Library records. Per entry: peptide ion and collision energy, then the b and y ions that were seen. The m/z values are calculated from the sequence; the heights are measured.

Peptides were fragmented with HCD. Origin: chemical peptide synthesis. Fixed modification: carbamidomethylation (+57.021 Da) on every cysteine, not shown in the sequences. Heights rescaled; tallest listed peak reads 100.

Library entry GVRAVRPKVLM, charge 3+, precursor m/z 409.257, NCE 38
150.06 (50.0) y1; 157.10 (9.0) b2; 263.14 (7.0) y2; 313.20 (8.0) b3; 320.21 (19.0) b6^2+; 368.73 (3.0) b7^2+;
384.24 (4.0) b4; 432.78 (100.0) b8^2+; 482.31 (24.0) b9^2+; 483.30 (8.0) b5; 538.86 (5.0) b10^2+; 639.40 (3.0) b6;
736.46 (5.0) b7

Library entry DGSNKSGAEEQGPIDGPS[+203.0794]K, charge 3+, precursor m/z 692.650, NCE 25
173.06 (7.0) b2; 260.09 (6.0) b3; 374.13 (11.0) b4; 458.73 (11.0) y7^2+; 488.20 (21.0) b10^2+; 502.23 (34.0) b5;
552.23 (19.0) b11^2+; 580.74 (29.0) b12^2+; 589.26 (20.0) b6; 591.30 (18.0) y4; 706.33 (8.0) y5; 717.32 (37.0) b8;
846.36 (51.0) b9; 916.46 (39.0) y7; 973.48 (44.0) y8; 975.40 (51.0) b10; 1103.46 (32.0) b11; 1160.48 (28.0) b12;
1370.62 (26.0) b14; 1485.65 (100.0) b15

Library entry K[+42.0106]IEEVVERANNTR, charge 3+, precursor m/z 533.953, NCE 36
175.12 (3.0) y1; 284.20 (3.0) b2; 366.20 (5.0) y6^2+; 413.24 (1.0) b3; 430.72 (2.0) y7^2+; 480.25 (4.0) y8^2+;
504.25 (1.0) y4; 529.79 (12.0) y9^2+; 575.29 (3.0) y5; 594.31 (18.0) y10^2+; 658.83 (100.0) y11^2+; 715.37 (37.0) y12^2+

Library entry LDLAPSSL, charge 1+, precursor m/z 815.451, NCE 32
219.13 (11.0) y2; 229.12 (9.0) b2; 306.17 (10.0) y3; 342.20 (25.0) b3; 403.22 (100.0) y4; 413.24 (5.0) b4;
474.26 (10.0) y5; 510.29 (1.0) b5; 684.36 (1.0) b7

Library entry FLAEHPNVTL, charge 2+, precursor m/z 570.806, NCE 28
132.10 (35.0) y1; 233.15 (22.0) y2; 261.16 (33.0) b2; 332.20 (5.0) b3; 405.20 (9.0) b7^2+; 440.73 (19.0) y8^2+;
454.73 (11.0) b8^2+; 505.26 (12.0) b9^2+; 543.31 (20.0) y5; 598.30 (18.0) b5; 680.37 (7.0) y6; 809.39 (25.0) b7;
880.45 (100.0) y8; 908.46 (64.0) b8; 993.54 (15.0) y9; 1009.51 (22.0) b9

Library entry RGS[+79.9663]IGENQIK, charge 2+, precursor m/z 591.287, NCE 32
147.11 (87.0) y1; 214.13 (41.0) b2; 260.20 (49.0) y2; 340.64 (6.0) b6^2+; 381.13 (10.0) b3; 388.26 (7.0) y3;
397.66 (28.0) b7^2+; 461.69 (37.0) b8^2+; 494.21 (5.0) b4; 502.30 (27.0) y4; 631.34 (3.0) y5; 680.28 (45.0) b6;
688.36 (17.0) y6; 794.32 (44.0) b7; 801.45 (24.0) y7; 922.38 (100.0) b8; 1035.46 (32.0) b9